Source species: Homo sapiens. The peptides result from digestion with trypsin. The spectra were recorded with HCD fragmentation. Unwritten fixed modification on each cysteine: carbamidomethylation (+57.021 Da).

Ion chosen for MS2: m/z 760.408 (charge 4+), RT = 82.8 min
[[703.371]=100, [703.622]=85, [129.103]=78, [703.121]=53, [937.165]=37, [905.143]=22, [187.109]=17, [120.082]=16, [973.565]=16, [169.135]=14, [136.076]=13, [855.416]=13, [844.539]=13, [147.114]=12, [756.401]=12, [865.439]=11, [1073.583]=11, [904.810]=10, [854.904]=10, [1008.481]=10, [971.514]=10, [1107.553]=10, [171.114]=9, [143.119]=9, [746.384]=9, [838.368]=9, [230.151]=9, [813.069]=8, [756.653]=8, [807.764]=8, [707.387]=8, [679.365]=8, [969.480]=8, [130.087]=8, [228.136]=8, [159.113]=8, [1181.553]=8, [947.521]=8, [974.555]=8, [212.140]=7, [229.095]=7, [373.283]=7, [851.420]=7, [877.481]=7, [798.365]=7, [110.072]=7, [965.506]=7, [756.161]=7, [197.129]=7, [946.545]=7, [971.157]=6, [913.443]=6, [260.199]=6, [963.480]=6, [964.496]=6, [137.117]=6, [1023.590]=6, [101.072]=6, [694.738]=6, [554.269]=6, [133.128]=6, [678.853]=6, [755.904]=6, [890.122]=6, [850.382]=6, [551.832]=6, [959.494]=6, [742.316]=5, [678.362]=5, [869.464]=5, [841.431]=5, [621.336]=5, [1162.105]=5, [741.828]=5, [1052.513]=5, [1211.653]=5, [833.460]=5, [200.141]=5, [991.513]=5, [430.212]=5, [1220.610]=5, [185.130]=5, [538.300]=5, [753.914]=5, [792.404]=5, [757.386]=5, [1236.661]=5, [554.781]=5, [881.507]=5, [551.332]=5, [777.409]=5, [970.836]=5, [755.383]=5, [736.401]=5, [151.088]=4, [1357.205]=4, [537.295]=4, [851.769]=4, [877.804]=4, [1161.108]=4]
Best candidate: KTPPEDCEGPFRPAEILKEGSVLDILK (prob. 90%)
PTMs: only the fixed ones
Elemental formula: C135H220N34O43S
Intensity explained: 49%
Bonds covered: 9 of 26
Precursor neutral mass: 3037.603 Da
Fragment assignments:
- 147.114: y1
- 260.199: y2
- 373.283: y3
- 973.565: y9
- 551.332: y10^2
- 694.738: y19^3
- 904.810: y24^3
- 678.853: y24^4
- 937.165: y25^3
- 703.121: y25^4
- 970.836: y26^3
- 230.151: b2
- 969.480: b17^2
- 129.103: y1-18
- 130.087: y1-17
- 212.140: b2-18
- 755.904: precursor-18^4
- 120.082: imm. F
- 551.832: y10^2 iso1
- 703.371: y25^4 iso1
- 703.622: y25^4 iso2
- 756.161: precursor-18^4 iso1
- 905.143: y24^3 iso1